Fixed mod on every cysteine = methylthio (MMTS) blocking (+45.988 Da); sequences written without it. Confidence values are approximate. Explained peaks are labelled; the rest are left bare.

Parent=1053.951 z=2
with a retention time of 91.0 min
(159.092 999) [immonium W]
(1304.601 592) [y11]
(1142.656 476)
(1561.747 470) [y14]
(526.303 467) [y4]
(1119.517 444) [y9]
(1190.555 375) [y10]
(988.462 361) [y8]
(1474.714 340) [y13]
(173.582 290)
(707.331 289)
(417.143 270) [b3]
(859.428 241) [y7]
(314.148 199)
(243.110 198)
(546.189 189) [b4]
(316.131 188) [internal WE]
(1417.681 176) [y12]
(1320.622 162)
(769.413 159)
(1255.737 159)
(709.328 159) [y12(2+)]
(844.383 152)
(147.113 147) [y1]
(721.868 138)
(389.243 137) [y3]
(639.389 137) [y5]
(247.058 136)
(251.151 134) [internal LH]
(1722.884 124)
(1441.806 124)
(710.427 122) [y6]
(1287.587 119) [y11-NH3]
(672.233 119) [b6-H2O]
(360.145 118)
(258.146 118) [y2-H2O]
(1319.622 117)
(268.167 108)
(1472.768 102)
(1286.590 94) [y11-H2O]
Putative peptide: DDWESGLNAMECALHLEK
Estimated probability: 99%
Lower-ranked matches: none in contention
PTMs: only the fixed ones
Formula: C88H135N23O31S3
Monoisotopic mass: 2105.8856 Da
Backbone bonds with an ion: 14 of 17
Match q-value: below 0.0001
Source protein: Ferritin heavy chain (Fth1, P09528)
Residues: 92-109
Organism: Mus musculus
Observed mass: 2105.887 Da
Residues whose order the peaks leave open: D1-W3, L16-E17

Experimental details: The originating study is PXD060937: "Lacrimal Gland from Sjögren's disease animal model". The sample under study is from Mus musculus. Experimental condition: material: lacrimal gland; strain: NOR/LtJ (NOD-derived); health: Sjögren's disease model (dry eye); time: 38 weeks of age; extract: urea lysate, S-Trap tryptic digest. Proteins were digested with trypsin. Mass spectrometer Orbitrap Fusion ETD, fragmentation HCD.